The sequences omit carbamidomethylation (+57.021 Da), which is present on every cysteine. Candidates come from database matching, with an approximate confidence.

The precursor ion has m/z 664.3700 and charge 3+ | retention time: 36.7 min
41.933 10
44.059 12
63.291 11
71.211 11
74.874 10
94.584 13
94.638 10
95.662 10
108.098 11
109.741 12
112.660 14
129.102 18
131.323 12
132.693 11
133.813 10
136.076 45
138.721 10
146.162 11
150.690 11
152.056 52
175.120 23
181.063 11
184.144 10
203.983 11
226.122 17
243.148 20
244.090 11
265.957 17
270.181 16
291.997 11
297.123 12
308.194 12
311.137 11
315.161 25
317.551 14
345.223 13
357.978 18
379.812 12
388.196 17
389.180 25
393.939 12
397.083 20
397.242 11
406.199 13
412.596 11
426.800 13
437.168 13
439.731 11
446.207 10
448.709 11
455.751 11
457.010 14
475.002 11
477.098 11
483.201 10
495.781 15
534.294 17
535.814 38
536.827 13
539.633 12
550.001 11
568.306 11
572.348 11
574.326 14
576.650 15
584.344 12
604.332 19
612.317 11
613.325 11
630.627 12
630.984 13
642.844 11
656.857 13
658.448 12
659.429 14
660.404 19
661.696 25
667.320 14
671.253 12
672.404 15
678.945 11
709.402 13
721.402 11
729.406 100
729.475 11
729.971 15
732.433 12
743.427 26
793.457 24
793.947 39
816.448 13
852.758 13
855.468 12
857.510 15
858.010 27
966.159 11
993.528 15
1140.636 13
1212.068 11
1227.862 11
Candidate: YNKKPTVTSREIQTAVR
Conf.: 90%
Modifications: none | Calculated monoisotopic mass: 1990.0960 Da | Precursor error: -3.9 ppm | Intensity explained: 22% | Bonds covered: 7 of 16 | Order taken from the database: Y1-N2, P5-R10, E11-I12, Q13-T14, A15-V16
Identified fragments: 175.120 (y1); 345.223 (y3); 574.326 (y5); 816.448 (y7); 729.406 (y13++); 793.457 (y14++); 857.510 (y15++); 534.294 (b4); 709.402 (b12++); 388.196 (b3-H2O); 389.180 (b3-NH3); 136.076 (imm Y); 858.010 (y15++ isotope)

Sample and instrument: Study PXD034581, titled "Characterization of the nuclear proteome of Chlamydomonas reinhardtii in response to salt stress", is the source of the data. The sample analysed here came from Chlamydomonas reinhardtii. Experimental condition: strain: CC-503 cw92 mt+; material: cells; extract: nuclear proteins; medium: TAP medium; time: 24 h. Protease for the digest: trypsin. The spectra were recorded on maXis.